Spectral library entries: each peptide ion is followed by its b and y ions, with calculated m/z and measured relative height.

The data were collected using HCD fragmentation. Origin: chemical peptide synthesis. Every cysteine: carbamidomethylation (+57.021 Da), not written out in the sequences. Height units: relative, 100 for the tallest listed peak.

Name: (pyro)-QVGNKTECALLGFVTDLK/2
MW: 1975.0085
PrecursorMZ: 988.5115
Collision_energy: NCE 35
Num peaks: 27
147.11 61 y1
211.11 5 b2
260.20 100 y2
375.22 33 y3
382.17 11 b4
476.27 68 y4
486.22 7 b9²⁺
510.27 14 b5
542.76 8 b10²⁺
575.34 35 y5
599.30 12 b11²⁺
611.31 33 b6
627.81 10 b12²⁺
740.36 15 b7
779.43 63 y7
797.93 7 y14²⁺
892.51 38 y8
900.39 7 b8
971.43 13 b9
1005.60 22 y9
1076.64 23 y10
1084.51 22 b10
1197.59 10 b11
1236.67 28 y11
1254.61 15 b12
1365.71 21 y12
1466.76 27 y13

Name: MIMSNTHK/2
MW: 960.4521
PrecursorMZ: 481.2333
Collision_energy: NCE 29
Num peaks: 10
147.11 14 y1
245.13 26 b2
284.17 10 y2
359.17 2 y6²⁺
385.22 3 y3
415.71 5 y7²⁺
499.26 2 y4
586.29 26 y5
717.33 100 y6
830.42 19 y7

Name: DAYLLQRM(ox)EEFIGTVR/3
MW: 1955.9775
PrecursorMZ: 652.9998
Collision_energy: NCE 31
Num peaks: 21
175.12 12 y1
187.07 20 b2
350.13 72 b3
375.24 6 y3
432.26 58 y4
463.22 16 b4
475.75 2 y8²⁺
545.34 31 y5
576.30 2 b5
627.32 19 y10²⁺
633.30 2 b10²⁺
691.35 52 y11²⁺
692.41 36 y6
747.89 100 y12²⁺
804.43 74 y13²⁺
821.45 13 y7
860.46 5 b7
885.96 33 y14²⁺
950.49 8 y8
1097.53 2 y9
1265.58 8 b10

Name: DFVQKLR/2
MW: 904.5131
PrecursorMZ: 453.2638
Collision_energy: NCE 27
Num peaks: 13
175.12 15 y1
263.10 68 b2
272.68 4 y4²⁺
288.20 14 y2
322.22 50 y5²⁺
362.17 12 b3
395.75 49 y6²⁺
416.30 34 y3
490.23 1 b4
544.36 100 y4
643.42 77 y5
731.41 3 b6
790.49 1 y6

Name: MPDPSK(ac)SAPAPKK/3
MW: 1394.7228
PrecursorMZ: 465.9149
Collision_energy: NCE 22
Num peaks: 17
147.11 6 y1
270.68 26 y5²⁺
306.20 2 y6²⁺
344.13 2 b3
349.66 6 b6²⁺
372.26 6 y3
393.18 16 b7²⁺
428.70 4 b8²⁺
526.81 19 y10²⁺
540.35 81 y5
584.32 15 y11²⁺
611.39 6 y6
632.85 100 y12²⁺
698.32 8 b6
698.42 9 y7
785.35 9 b7
856.39 7 b8

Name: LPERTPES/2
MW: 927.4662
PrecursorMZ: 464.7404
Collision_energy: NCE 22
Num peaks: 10
106.05 3 y1
211.14 4 b2
332.15 3 y3
408.20 100 y7²⁺
412.22 22 b7²⁺
589.29 2 y5
597.34 4 b5
718.34 13 y6
815.39 21 y7
823.43 5 b7

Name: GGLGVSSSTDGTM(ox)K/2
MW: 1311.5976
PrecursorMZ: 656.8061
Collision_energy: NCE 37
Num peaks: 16
115.05 2 b2
147.11 8 y1
228.13 38 b3
285.16 100 b4
294.15 32 y2
384.22 9 b5
395.20 11 y3
452.22 46 y4
471.26 2 b6
567.24 14 y5
668.29 14 y6
755.32 20 y7
842.36 25 y8
929.39 66 y9
1028.46 5 y10
1085.48 13 y11

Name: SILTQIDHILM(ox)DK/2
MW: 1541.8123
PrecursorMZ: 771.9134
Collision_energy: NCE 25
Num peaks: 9
201.12 2 b2
522.26 1 y4
615.31 3 y10²⁺
671.86 5 y11²⁺
771.42 2 b7
772.40 100 y6
887.43 2 y7
1000.51 2 y8
1229.62 1 y10

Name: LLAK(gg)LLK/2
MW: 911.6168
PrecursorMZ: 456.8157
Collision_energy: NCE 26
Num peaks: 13
147.11 9 y1
227.18 24 b2
260.20 6 y2
298.21 2 b3
343.73 3 y5²⁺
373.28 5 y3
400.27 6 y6²⁺
540.35 6 b4
615.42 10 y4
653.43 4 b5
686.46 100 y5
766.52 5 b6
799.54 27 y6